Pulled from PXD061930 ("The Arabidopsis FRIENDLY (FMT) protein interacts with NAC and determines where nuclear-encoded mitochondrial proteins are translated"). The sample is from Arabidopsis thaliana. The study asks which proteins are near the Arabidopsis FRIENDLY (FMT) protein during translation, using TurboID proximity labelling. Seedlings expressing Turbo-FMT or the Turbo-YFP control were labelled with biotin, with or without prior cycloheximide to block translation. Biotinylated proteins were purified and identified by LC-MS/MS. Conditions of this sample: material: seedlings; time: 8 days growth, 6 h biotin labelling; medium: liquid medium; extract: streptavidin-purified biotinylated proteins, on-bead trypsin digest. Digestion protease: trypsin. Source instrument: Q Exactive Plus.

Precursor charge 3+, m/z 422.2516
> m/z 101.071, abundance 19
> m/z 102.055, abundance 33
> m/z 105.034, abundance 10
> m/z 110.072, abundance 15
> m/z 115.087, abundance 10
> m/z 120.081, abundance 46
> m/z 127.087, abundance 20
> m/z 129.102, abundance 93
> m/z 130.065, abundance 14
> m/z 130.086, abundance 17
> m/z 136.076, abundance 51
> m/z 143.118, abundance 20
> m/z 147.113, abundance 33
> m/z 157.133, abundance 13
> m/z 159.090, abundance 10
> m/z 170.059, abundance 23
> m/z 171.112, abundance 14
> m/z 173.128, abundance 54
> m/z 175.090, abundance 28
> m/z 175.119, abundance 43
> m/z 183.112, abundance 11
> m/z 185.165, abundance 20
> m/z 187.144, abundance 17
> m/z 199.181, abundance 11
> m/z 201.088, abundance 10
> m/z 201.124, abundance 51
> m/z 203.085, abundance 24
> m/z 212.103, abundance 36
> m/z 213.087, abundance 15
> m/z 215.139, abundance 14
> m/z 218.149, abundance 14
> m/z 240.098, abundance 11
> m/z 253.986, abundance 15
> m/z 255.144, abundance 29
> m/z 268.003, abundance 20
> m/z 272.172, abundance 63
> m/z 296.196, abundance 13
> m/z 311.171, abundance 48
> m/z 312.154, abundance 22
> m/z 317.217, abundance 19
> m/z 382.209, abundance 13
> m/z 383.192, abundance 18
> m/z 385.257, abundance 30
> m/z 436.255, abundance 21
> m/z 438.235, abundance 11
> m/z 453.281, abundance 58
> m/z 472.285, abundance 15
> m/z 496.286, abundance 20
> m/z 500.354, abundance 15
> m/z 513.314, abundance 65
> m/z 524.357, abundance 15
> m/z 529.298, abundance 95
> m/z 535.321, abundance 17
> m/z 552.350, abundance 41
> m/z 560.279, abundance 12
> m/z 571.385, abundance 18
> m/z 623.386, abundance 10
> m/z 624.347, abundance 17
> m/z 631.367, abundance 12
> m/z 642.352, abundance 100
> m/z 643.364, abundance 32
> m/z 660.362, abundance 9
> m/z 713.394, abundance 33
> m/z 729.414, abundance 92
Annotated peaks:
- 175.119: y1
- 272.172: y2
- 385.257: y3
- 513.314: y4
- 642.352: y5
- 713.394: y6
- 453.281: b4
- 552.350: b5
- 623.386: b6
- 255.144: y2-NH3
- 496.286: y4-NH3
- 624.347: y5-H2O
- 436.255: b4-NH3
- 535.321: b5-NH3
- 524.357: a5
- 311.171: internal PNV
- 382.209: internal PNVA
- 101.071: Q immonium
- 102.055: E immonium
Call: KLPNVAEQLPR
Confidence: 0.99
Other possibilities: n/a
Molecular formula: C56H97N17O16 | Calculated mass: 1263.7299 Da | Bonds covered: 7 of 10 | Order taken from the database: K1-N4